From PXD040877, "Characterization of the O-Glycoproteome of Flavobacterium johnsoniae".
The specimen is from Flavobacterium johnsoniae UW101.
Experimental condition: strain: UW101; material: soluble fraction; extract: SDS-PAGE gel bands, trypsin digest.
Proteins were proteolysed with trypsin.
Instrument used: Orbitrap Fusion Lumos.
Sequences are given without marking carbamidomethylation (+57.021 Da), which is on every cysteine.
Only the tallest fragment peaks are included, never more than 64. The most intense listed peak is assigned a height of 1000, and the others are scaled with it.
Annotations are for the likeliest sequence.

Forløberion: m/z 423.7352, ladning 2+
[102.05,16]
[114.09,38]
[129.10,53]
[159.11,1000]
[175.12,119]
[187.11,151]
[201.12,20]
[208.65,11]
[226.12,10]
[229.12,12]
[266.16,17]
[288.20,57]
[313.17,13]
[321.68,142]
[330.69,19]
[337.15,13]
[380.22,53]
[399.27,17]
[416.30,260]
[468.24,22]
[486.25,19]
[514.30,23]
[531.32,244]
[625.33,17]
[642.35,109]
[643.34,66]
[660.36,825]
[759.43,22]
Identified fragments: y1+ 175.12, y2+ 288.20, y3+ 416.30, y4+ 531.32, y4++ 266.16, y5+ 660.36, y5++ 330.69, y6+ 759.43, y6++ 380.22, b2+ 187.11, y3-NH3+ 399.27, y4-NH3+ 514.30, y5-H2O+ 642.35, y5-NH3+ 643.34, y5-H2O++ 321.68, a2+ 159.11, internal VE-CO 201.12, internal VE 229.12, internal EDKL 486.25, imm E 102.05
Peptide: SVEDKLR - confident
Molecular formula: C35H63N11O13; Precursor error: -5.7 ppm; Explained intensity: 95%; Cleavages seen: 6 of 6; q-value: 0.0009; Protein's organism: Flavobacterium johnsoniae; Observed mass: 845.456 Da; Order taken from the database: none